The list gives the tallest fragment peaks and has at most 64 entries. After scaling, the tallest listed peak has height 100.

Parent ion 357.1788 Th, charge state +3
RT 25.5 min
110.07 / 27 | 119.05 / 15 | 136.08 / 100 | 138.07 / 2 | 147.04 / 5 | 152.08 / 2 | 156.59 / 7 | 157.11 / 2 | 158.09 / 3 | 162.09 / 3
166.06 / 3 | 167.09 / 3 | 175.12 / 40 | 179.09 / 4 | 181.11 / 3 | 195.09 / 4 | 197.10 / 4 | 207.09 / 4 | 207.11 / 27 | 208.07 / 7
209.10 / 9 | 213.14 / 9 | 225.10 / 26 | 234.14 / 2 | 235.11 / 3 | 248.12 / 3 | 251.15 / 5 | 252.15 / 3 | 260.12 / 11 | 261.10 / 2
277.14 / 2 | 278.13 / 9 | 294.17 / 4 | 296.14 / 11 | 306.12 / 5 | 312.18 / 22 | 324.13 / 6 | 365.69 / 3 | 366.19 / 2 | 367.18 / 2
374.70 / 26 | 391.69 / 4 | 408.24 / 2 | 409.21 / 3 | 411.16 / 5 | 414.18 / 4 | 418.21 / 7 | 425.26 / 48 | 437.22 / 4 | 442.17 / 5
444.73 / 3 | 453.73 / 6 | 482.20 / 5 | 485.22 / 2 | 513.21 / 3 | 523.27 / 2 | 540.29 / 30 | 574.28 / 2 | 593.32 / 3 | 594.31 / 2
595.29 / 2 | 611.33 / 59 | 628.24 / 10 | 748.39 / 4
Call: YASHADLHR
Est. probability: 99%
Could also be: none
PTMs: none
Molecular formula: C46H68N16O14
Mass error: +4.2 ppm
Share of listed intensity explained: 82%
Measured neutral mass: 1068.515 Da
Fragment assignments: 175.12 y1 | 312.18 y2 | 156.59 y2++ | 425.26 y3 | 213.14 y3++ | 540.29 y4 | 611.33 y5 | 748.39 y6 | 374.70 y6++ | 418.21 y7++ | 453.73 y8++ | 235.11 b2 | 157.11 y1-H2O | 158.09 y1-NH3 | 294.17 y2-H2O | 408.24 y3-NH3 | 523.27 y4-NH3 | 593.32 y5-H2O | 365.69 y6-H2O++ | 366.19 y6-NH3++ | 409.21 y7-H2O++ | 444.73 y8-H2O++ | 207.11 a2 | 181.11 internal HA-CO | 197.10 internal SH-CO | 207.09 internal SH-H2O | 209.10 internal HA | 225.10 internal SH | 251.15 internal LH | 278.13 internal ASH-H2O | 296.14 internal ASH | 324.13 internal HAD | 367.18 internal ASHA | 411.16 internal SHAD | 437.22 internal HADL | 110.07 imm H | 136.08 imm Y

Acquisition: Species: Homo sapiens. Fragmentation type: HCD.